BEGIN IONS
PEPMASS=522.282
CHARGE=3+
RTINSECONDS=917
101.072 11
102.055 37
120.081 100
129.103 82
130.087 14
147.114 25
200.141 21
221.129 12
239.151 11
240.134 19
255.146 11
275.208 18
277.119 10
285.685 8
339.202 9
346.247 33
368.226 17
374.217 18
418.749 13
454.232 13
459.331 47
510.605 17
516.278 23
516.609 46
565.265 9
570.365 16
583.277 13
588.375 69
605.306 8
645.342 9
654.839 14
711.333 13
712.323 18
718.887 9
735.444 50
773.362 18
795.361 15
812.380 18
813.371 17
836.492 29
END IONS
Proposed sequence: QKVDEETFEIAKK
Certainty: 99%
Formula: C69H113N17O24; Intensity explained: 88%; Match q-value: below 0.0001; Measured neutral mass: 1563.824 Da; Order taken from the database: D4-E6
Peak identities: 120.081 imm F, 129.103 y1-H2O+, 588.375 y5+, 735.444 y6+, 459.331 y4+, 516.609 p-NH3+++, 102.055 imm E, 346.247 y3+, 836.492 y7+, 147.114 y1+, 516.278 p-H2O+++, 200.141 int. AK, 240.134 b2-NH3+, 275.208 y2+, 812.380 b7-H2O+, 712.323 b6-NH3+, 813.371 b7-NH3+, 368.226 y6++, 570.365 y5-H2O+, 130.087 y1-NH3+, 654.839 y11++, 454.232 b4-NH3+, 711.333 b6-H2O+, 418.749 y7++, 583.277 b5-NH3+, 239.151 b2-H2O+, 101.072 a1+, 277.119 int. FE, 718.887 y12++, 339.202 b3-NH3+, 285.685 y5-H2O++, 605.306 y10++

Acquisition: The study's record names Nitratidesulfovibrio vulgaris str. Hildenborough and Methanococcus maripaludis S2. Recorded for this sample: material: whole cells; medium: CCMA medium, anaerobic, 37 °C; time: stationary phase. Proteolytic enzyme: trypsin. The measurements used Orbitrap Exploris 480 as the mass spectrometer and HCD for fragmentation.